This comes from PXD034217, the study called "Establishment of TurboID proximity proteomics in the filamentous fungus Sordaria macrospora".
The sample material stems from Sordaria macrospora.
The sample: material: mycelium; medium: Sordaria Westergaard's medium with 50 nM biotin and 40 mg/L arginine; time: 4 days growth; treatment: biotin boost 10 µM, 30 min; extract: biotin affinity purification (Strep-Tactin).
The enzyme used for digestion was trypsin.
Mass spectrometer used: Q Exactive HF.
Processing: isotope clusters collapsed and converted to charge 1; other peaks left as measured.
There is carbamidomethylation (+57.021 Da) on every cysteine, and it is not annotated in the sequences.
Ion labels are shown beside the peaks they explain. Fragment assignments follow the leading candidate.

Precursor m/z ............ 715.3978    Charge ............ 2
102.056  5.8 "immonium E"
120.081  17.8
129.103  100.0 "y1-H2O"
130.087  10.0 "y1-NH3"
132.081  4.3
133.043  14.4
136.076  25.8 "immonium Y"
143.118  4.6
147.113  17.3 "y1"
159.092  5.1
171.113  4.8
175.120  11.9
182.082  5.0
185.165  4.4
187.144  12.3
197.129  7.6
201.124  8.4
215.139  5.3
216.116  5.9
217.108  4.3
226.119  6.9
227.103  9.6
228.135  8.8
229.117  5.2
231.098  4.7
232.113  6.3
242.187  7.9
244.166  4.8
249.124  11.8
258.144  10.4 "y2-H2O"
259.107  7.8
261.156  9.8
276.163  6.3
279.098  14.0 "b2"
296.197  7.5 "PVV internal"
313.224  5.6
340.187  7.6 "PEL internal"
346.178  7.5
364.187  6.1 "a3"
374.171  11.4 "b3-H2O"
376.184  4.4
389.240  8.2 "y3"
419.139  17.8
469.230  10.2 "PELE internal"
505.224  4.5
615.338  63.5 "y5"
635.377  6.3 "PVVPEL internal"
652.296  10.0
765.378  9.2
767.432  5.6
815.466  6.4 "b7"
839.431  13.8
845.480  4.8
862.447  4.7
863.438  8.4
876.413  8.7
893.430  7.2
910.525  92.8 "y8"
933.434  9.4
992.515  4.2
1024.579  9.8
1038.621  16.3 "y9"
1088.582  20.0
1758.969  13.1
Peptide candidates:
#1 [+27.9949]-YSLKPVVPELEK	tentative, 50%
#2 YS[+27.9949]LKPVVPELEK	tentative, 40%
From protein: Phosphoglycerate kinase (SMACR_03048, A0A8S8ZW14) | Observed mass: 1428.781 Da